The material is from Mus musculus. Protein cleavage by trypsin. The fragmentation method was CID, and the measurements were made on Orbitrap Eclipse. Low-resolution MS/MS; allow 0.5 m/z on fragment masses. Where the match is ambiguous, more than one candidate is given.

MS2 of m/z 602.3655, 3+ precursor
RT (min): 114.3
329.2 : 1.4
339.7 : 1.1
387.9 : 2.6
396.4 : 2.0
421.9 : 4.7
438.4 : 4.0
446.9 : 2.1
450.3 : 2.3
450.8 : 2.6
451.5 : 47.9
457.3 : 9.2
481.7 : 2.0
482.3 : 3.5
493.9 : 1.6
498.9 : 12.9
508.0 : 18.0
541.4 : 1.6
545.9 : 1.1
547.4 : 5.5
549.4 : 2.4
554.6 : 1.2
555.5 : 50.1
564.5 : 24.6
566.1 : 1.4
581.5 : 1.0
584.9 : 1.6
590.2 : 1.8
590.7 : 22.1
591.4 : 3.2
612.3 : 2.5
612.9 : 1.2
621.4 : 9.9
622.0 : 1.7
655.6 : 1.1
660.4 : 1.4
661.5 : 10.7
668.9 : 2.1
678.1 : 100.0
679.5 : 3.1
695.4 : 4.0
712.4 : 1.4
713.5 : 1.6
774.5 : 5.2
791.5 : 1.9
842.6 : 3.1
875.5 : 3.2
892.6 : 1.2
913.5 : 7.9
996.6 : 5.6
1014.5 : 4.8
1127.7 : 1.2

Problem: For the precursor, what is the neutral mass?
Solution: (m/z − 1.00728) × 3 = 1804.075 Da.

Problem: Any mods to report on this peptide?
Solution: Yes, the peptide carries a TMTpro tag on the N-terminus and a TMTpro tag on K10.

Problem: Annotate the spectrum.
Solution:
* 451.5 = y1
* 446.9 = y5^2
* 482.3 = y6^2
* 695.4 = b3
* 842.6 = b4
* 913.5 = b5
* 457.3 = b5^2
* 1014.5 = b6
* 508.0 = b6^2
* 621.4 = b8^2
* 678.1 = b9^2
* 661.5 = y3-NH3
* 774.5 = y4-NH3
* 875.5 = y5-NH3
* 996.6 = b6-H2O
* 498.9 = b6-H2O^2
* 555.5 = b7-H2O^2
* 668.9 = b9-H2O^2
* 564.5 = y2 or b7^2

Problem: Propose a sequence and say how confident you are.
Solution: (tmtpro)-YLNFATLNLK(tmtpro), 99%

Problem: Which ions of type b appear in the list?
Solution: b3, b4, b5, b6, b8 and b9.

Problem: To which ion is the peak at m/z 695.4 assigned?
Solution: The signal at m/z 695.4 is annotated b3: the first 3 residues (YLN), charge 1+.

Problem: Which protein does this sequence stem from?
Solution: Rod cGMP-specific 3',5'-cyclic phosphodiesterase subunit beta (Pde6b, P23440), residues 212 to 221.

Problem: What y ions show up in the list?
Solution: y1, y5 and y6.